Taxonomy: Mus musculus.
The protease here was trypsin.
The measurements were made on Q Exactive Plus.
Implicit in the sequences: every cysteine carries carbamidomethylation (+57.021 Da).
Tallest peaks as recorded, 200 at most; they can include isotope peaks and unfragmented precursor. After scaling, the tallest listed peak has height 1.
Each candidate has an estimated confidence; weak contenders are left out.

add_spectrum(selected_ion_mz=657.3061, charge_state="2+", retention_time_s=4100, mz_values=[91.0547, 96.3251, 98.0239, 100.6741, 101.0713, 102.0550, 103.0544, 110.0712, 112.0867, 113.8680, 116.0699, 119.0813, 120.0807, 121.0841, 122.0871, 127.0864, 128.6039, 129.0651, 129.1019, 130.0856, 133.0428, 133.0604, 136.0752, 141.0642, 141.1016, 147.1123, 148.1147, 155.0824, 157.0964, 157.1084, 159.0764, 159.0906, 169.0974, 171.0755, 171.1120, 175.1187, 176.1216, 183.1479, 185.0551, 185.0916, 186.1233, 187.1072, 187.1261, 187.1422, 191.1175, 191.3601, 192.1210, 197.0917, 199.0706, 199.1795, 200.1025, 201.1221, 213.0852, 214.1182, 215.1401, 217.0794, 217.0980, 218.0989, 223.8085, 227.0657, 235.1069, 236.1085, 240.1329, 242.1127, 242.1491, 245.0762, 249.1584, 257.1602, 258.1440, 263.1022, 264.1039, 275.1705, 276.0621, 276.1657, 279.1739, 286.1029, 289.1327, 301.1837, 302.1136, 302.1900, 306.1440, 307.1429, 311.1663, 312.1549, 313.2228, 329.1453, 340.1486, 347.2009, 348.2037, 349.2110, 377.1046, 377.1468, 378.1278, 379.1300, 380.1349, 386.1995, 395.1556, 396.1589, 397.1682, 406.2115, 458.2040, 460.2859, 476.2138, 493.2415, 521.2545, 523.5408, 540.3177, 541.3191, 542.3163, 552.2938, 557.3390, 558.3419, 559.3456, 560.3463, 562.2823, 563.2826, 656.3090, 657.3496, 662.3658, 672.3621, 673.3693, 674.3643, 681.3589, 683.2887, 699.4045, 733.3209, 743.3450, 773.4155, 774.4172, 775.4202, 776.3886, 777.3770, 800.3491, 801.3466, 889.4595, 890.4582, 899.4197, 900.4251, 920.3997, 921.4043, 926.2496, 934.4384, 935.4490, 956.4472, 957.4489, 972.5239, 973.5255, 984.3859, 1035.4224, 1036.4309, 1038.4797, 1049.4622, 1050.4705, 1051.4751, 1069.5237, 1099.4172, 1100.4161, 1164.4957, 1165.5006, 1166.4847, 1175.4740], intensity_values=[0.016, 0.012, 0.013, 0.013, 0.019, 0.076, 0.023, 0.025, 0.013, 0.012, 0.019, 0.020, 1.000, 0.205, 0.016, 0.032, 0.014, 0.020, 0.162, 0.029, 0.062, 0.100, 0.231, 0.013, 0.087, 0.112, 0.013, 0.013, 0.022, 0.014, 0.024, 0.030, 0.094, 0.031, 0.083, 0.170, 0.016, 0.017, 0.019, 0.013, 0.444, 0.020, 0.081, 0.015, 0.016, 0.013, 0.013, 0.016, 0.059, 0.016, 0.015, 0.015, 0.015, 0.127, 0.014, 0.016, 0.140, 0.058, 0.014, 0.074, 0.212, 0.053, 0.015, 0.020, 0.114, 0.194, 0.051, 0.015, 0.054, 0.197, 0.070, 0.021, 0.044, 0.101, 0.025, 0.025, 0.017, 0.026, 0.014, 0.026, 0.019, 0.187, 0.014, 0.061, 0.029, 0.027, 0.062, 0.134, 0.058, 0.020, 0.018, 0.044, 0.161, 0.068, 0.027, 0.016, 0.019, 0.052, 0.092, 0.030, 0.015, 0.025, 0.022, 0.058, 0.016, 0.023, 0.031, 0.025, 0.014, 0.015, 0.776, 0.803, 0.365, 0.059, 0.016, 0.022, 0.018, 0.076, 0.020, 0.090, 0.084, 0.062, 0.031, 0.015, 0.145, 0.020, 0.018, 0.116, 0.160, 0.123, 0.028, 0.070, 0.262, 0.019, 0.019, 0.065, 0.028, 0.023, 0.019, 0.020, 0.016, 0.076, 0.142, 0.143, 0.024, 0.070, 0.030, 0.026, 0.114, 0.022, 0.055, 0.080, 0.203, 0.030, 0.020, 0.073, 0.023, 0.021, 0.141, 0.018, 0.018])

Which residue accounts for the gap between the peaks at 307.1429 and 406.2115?
Observed 99.0686, residue mass 99.0684, matched to valine (V).

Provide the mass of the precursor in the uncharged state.
Using (m/z − 1.00728) × 2, the mass is 1312.598 Da.

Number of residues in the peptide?
A total of 12 residues.

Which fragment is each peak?
y(7) 800.3491; immonium Y 136.0752; b(2) 245.0762; y(2) 307.1429; y(1)-H2O 129.1019; y(9) 956.4472; y(1) 147.1123; b(4)-H2O 397.1682; a(1) 102.0550; b(2)-H2O 227.0657; immonium C(cam) 133.0428; b(3)-H2O 340.1486; y(4) 493.2415; y(3) 406.2115; y(1)-NH3 130.0856; y(8) 899.4197; y(9) M+1 957.4489; y(8) M+1 900.4251; y(4)-NH3 476.2138; y(10) 1069.5237; y(7) M+1 801.3466; y(6) 743.3450; y(2)-H2O 289.1327; a(2) 217.0794; y(1) M+1 148.1147

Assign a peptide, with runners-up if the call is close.
EDIGVGSYSVCK - confident
Probably mixed in: FDDCTDPLATR (2+), giving y(1) 175.1187; b(2) 263.1022; y(2) 276.1657; y(3) 347.2009; b(3) 378.1278; y(4) 460.2859; y(5) 557.3390; y(6) 672.3621; y(7) 773.4155